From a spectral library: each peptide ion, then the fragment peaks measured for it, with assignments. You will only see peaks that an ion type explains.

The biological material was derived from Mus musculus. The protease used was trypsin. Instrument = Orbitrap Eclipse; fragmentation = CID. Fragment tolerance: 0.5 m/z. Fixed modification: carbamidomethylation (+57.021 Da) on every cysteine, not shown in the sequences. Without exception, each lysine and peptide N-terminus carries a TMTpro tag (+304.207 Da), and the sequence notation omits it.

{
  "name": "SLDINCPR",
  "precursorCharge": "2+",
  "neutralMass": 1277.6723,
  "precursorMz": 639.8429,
  "peaks": [[272.15, 4, "y2"], [392.27, 9, "b1"], [415.18, 4, "y3-NH3"], [432.30, 3, "y3"], [546.23, 3, "y4"], [620.27, 87, "b3"], [621.43, 5, "b3+i"], [659.28, 100, "y5"], [733.33, 6, "b4"], [734.23, 2, "b4+i"], [774.25, 4, "y6"], [847.44, 10, "b5"], [887.34, 8, "y7"], [979.45, 5, "a6"], [1007.46, 15, "b6"], [1104.55, 3, "b7"], [1105.47, 2, "b7+i"]]
}
Match probability: 0.99